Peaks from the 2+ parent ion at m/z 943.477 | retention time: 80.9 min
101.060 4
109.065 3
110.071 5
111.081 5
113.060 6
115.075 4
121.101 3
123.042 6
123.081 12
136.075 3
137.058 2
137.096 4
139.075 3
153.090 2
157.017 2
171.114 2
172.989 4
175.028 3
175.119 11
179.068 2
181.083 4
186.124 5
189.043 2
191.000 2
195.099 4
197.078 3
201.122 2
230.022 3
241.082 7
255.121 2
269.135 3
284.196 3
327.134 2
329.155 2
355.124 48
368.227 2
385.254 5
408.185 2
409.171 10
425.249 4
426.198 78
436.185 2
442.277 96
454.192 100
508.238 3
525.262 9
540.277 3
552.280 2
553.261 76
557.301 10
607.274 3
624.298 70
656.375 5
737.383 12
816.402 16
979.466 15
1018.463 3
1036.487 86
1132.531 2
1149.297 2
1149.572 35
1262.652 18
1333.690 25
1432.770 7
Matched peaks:
ion	m/z
y(1) +R	175.12
y(3) +PL	385.25
y(4) +G	442.28
y(5) +D	557.30
y(6) +V	656.38
y(7) +C(cam)	816.40
y(8) +Y	979.47
y(9) +G	1036.49
y(10) +L	1149.57
y(11) +L	1262.65
y(12) +A	1333.69
y(13) +V	1432.77
b(2) +(pyro)-QE	241.08
b(3) +N	355.12
b(4) +V	454.19
b(5) +V	553.26
b(6) +A	624.30
b(7) +L	737.38
y(3)-NH3	368.23
y(4)-NH3	425.25
y(5)-NH3	540.28
b(4)-H2O	436.19
b(6)-NH3	607.27
a(4)	426.20
a(5)	525.26
VA internal	171.11
VAL internal	284.20
Y immonium	136.08
Interpretation: (pyro)-QENVVALLGYC(cam)VDGPLR 99%
Modified residues: cyclisation to pyroglutamate on the N-terminus and carbamidomethylation on C11; Elemental formula: C83H132N22O26S; Intensity explained: 86%; Bond coverage: 14 of 16; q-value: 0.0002; Precursor neutral mass: 1884.939 Da

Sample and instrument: The peptides result from digestion with trypsin. Setup: Q Exactive HF, HCD.